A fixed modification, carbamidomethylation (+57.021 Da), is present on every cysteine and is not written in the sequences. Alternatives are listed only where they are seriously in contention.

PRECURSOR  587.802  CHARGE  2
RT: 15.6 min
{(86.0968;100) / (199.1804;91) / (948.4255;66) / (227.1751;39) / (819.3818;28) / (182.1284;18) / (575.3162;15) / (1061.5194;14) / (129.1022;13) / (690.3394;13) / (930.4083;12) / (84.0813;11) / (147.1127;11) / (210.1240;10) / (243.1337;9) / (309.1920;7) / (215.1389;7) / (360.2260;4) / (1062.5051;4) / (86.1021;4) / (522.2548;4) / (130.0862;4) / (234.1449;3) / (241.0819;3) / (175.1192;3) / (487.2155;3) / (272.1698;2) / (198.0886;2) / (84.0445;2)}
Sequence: ILEEDSQNVK
Est. probability: 99%
PTMs: none | Calculated monoisotopic mass: 1173.5877 Da | Matched intensity: 88% | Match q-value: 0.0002 | Source protein: peptidylprolyl isomerase (NEZAVI_LOCUS5969, A0A9P0ML95) | Location: 347-356 | Measured neutral mass: 1173.589 Da | Order not shown by the fragments: S6-Q7, N8-V9
Marked peaks:
84.0445 E-H2O immonium
84.0813 K-NH3 immonium
86.0968 L/I immonium
129.1022 y1-H2O
130.0862 y1-NH3
147.1127 y1
199.1804 a2
215.1389 int. LE-CO
227.1751 b2
243.1337 int. LE
360.2260 y3
522.2548 y9-H2O++
575.3162 y5
690.3394 y6
819.3818 y7
930.4083 y8-H2O
948.4255 y8
1061.5194 y9

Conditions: Derived from Nezara viridula. Sample conditions: material: salivary glands; sex and stage: mature female; extract: soluble protein extract, trypsin digest. Enzymatic digestion was performed using trypsin. These spectra were measured on Q Exactive Plus.